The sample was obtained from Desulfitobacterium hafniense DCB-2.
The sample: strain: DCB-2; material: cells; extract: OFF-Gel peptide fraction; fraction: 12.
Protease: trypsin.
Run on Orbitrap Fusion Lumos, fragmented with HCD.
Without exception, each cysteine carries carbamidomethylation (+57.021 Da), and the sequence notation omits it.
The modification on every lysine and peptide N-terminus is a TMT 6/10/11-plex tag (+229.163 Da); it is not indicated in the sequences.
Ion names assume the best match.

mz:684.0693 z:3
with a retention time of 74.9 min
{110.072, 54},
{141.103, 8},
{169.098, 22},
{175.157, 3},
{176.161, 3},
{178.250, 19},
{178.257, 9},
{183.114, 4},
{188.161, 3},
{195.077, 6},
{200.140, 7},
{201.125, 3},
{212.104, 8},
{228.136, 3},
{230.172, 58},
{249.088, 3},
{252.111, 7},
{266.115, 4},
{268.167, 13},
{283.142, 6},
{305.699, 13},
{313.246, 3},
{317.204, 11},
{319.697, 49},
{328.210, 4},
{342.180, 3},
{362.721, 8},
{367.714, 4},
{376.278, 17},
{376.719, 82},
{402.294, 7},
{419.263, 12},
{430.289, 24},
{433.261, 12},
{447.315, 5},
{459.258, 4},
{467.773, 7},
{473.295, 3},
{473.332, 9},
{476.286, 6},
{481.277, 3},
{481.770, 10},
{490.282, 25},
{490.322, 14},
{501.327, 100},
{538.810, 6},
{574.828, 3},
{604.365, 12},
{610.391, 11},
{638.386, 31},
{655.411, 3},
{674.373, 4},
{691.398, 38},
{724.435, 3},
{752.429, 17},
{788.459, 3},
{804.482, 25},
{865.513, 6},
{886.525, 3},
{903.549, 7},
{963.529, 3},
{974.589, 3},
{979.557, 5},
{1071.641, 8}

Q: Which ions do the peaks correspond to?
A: 376.278: y1, 490.322: y2, 604.365: y3, 691.398: y4, 804.482: y5, 903.549: y6, 974.589: y7, 1071.641: y8, 317.204: b1, 430.289: b2, 501.327: b3, 638.386: b4, 319.697: b4++, 752.429: b5, 376.719: b5++, 865.513: b6, 433.261: b6++, 979.557: b7, 490.282: b7++, 538.810: b8++, 473.295: y2-NH3, 674.373: y4-NH3, 886.525: y6-NH3, 367.714: b5-H2O++, 481.277: b7-H2O++, 481.770: b7-NH3++, 402.294: a2, 473.332: a3, 610.391: a4, 724.435: a5, 141.103: int PA-CO, 169.098: int PA, 183.114: int IS-H2O, 200.140: int NI-CO, 201.125: int IS, 212.104: int NP, 228.136: int NI, 252.111: int HN, 268.167: int PAV, 283.142: int NPA, 342.180: int NIN, 110.072: Imm-H, 230.172: cleaved tag

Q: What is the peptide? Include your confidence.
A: SLAHNINPAVISNNK
ID confidence: 99%
Alternatives: -